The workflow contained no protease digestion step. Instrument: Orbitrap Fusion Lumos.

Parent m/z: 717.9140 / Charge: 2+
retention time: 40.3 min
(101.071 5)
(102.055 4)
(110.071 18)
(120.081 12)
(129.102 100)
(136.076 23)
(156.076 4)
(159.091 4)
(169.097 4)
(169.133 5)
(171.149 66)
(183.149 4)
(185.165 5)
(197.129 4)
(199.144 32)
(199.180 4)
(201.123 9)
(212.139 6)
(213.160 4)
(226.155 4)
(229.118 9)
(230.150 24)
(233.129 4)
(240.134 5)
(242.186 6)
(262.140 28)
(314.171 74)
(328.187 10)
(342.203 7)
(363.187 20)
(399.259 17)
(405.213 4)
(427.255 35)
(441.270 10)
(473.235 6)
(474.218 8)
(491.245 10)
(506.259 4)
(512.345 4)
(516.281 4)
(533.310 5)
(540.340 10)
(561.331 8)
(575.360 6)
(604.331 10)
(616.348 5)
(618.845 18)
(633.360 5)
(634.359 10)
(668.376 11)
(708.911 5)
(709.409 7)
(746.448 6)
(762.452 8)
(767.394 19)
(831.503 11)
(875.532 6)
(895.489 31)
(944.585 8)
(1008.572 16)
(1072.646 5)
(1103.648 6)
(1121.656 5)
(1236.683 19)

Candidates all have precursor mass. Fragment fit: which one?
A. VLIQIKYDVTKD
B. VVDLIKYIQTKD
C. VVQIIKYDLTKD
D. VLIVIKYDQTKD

Best fit: B
b and y ion matches: 5 for A, 19 for B, 7 for C and 7 for D.

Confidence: 99%
Fragment matches: 262.140 y2 +KD, 363.187 y3 +T, 491.245 y4 +Q, 604.331 y5 +I, 767.394 y6 +Y, 895.489 y7 +K, 1008.572 y8 +I, 1121.656 y9 +L, 561.331 y9++, 1236.683 y10 +D, 618.845 y10++, 668.376 y11++ +V, 199.144 b2 +VV, 314.171 b3 +D, 427.255 b4 +L, 540.340 b5 +I, 831.503 b7 +KY, 944.585 b8 +I, 1072.646 b9 +Q, 473.235 y4-H2O, 474.218 y4-NH3, 1103.648 y9-H2O, 171.149 a2, 399.259 a4, 512.345 a5, 708.911 precursor-H2O++, 201.123 DL-CO internal, 212.139 TK-H2O internal, 229.118 DL internal, 230.150 TK internal, 242.186 IK internal, 328.187 VDL internal, 342.203 DLI internal, 405.213 YIQ internal, 441.270 VDLI internal, 506.259 YIQT internal, 533.310 KYIQ internal, 101.071 immonium Q, 136.076 immonium Y, 709.409 precursor-H2O++ M+1